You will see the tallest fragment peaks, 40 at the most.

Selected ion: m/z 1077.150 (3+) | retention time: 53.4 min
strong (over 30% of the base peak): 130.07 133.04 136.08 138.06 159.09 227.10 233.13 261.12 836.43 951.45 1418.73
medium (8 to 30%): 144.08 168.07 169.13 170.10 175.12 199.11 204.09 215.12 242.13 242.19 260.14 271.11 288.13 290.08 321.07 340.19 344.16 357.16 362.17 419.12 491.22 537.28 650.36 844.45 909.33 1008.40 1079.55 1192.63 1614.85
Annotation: 175.12 y1 +R | 537.28 y4 +FSQ | 650.36 y5 +I | 836.43 y7 +GE | 951.45 y8 +N(+0.98) | 1079.55 y9 +K | 1192.63 y10 +L | 1418.73 y12 +PE | 1614.85 y14 +PV | 288.13 b2 +WT | 260.14 a2 | 199.11 internal-TP | 227.10 internal-PE | 233.13 internal-PY-CO | 242.19 internal-LK | 261.12 internal-PY | 290.08 internal-EC(+57.02) | 321.07 internal-C(+57.02)C(+57.02) | 340.19 internal-PEL | 344.16 internal-TPY-H2O | 357.16 internal-C(+57.02)PV | 362.17 internal-TPY | 419.12 internal-EC(+57.02)E | 491.22 internal-PYTE | 133.04 imm C(cam) | 136.08 imm Y | 159.09 imm W
Peptide call: WTPYTEC(+57.02)EEVC(+57.02)C(+57.02)PVPELKN(+0.98)GEIFSQR
Posterior probability: 0.90
Other candidates: none
Formula: C140H209N35O47S3
Theoretical neutral mass: 3228.4202 Da
Backbone bonds with an ion: 10 of 25
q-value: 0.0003
Source protein: Complement component 4 binding protein alpha (C4BPA, A0A3Q2HVB6)
Position in protein: 474-499
Species: Equus caballus

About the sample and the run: The sample is from Equus caballus. The study profiles the equine synovial fluid proteome to find protein markers that separate septic from non-septic joint disease, and osteoarthritis from osteochondrosis. Synovial fluid from clinically diagnosed horses and from healthy abattoir joints was compared by label-free quantitative proteomics. The runs here cover the healthy, osteoarthritis and osteochondrosis groups. Sample conditions: material: synovial fluid; health: osteoarthritis; extract: ProteoMiner low-abundance protein enrichment, on-bead tryptic digest. The sample was digested using trypsin. Spectra from Q Exactive.